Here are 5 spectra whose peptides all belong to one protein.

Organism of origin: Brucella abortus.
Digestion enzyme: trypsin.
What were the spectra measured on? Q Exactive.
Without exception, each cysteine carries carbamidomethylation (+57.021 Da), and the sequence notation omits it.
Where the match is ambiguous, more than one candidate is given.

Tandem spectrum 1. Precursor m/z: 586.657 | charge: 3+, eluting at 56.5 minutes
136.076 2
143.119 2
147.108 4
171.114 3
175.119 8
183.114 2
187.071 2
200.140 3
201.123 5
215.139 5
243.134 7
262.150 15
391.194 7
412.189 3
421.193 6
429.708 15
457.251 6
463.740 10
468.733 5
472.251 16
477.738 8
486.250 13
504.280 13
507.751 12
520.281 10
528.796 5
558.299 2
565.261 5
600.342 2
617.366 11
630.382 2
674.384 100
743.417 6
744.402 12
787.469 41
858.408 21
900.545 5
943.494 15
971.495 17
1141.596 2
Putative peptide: RKGDTGENLIGLLESR
Posterior probability: 99%
Peak identities:
175.119	y1
262.150	y2
391.194	y3
504.280	y4
617.366	y5
674.384	y6
787.469	y7
900.545	y8
457.251	b4
558.299	b5
858.408	b8
429.708	b8++
971.495	b9
486.250	b9++
1141.596	b11
600.342	y5-NH3
421.193	b8-NH3++
477.738	b9-NH3++
943.494	a9
143.119	internal IG-CO
171.114	internal IG
187.071	internal GE
215.139	internal LE-CO
243.134	internal LE

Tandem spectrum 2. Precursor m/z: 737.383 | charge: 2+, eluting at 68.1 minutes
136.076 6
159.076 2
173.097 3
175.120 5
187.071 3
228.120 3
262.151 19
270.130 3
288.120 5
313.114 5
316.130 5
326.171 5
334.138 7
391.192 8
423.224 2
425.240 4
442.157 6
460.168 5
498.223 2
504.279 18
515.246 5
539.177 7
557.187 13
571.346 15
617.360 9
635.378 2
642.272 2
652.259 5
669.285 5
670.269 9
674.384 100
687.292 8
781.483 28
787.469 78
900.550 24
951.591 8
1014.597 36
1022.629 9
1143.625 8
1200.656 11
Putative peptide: GDTGENLIGLLESR
Posterior probability: 99%
Peak identities:
175.120	y1
262.151	y2
391.192	y3
504.279	y4
617.360	y5
674.384	y6
787.469	y7
900.550	y8
1014.597	y9
1143.625	y10
1200.656	y11
460.168	b5
687.292	b7
313.114	b4-H2O
442.157	b5-H2O
557.187	b6-NH3
669.285	b7-H2O
670.269	b7-NH3
159.076	internal TG
187.071	internal GE
288.120	internal TGE
Probably mixed in: YSTVAGIPLPDLVK [z=2] - y5 571.346, y7 781.483, y9 951.591, y10 1022.629

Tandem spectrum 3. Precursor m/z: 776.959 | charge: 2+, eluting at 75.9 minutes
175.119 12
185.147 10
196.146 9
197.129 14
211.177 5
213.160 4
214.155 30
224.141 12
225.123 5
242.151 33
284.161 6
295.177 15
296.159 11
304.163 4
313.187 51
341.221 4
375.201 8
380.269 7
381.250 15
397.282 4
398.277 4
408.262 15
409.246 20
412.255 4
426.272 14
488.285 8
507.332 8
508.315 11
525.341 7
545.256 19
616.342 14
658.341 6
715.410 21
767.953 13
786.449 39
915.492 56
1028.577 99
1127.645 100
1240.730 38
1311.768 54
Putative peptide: QLAIVLEAVQLAER
Posterior probability: 99%
Peak identities:
175.119	y1
304.163	y2
375.201	y3
488.285	y4
616.342	y5
715.410	y6
786.449	y7
915.492	y8
1028.577	y9
1127.645	y10
1240.730	y11
1311.768	y12
242.151	b2
313.187	b3
426.272	b4
525.341	b5
224.141	b2-H2O
225.123	b2-NH3
295.177	b3-H2O
296.159	b3-NH3
408.262	b4-H2O
409.246	b4-NH3
507.332	b5-H2O
508.315	b5-NH3
214.155	a2
398.277	a4
767.953	precursor-H2O++
213.160	internal IV
341.221	internal VQL
397.282	internal LAIV
412.255	internal AVQL

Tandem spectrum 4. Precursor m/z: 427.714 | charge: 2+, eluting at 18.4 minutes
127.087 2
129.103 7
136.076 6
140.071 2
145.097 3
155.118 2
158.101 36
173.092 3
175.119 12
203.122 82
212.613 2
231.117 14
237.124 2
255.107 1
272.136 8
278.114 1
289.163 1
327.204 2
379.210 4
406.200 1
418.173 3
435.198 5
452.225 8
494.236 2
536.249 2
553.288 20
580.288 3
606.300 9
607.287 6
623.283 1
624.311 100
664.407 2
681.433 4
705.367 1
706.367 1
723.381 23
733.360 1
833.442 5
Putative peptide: MVATYNR
Posterior probability: 99%
Peak identities:
175.119	y1
289.163	y2
452.225	y3
624.311	y5
723.381	y6
231.117	b2
272.136	y2-NH3
435.198	y3-NH3
536.249	y4-NH3
606.300	y5-H2O
607.287	y5-NH3
705.367	y6-H2O
203.122	a2
145.097	internal AT-CO
173.092	internal AT
278.114	internal YN
136.076	Y immonium

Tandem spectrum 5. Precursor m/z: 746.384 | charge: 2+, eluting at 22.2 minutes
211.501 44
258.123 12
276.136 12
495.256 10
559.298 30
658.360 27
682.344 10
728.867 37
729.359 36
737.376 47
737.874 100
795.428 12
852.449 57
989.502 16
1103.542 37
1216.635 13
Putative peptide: QFINHGHVNVNGR
Posterior probability: 99%
Peak identities:
559.298	y5
658.360	y6
795.428	y7
852.449	y8
989.502	y9
495.256	y9++
1103.542	y10
1216.635	y11
682.344	y12++
276.136	b2
258.123	b2-H2O
737.376	precursor-H2O++
737.874	precursor-NH3++

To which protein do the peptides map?
Small ribosomal subunit protein uS4 (rpsD, Q57DS5).

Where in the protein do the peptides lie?
RKGDTGENLIGLLESR (80-95), GDTGENLIGLLESR (82-95), QFINHGHVNVNGR (114-126), QLAIVLEAVQLAER (149-162), MVATYNR (175-181).

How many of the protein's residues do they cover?
50 of 205 amino acid residues (24%).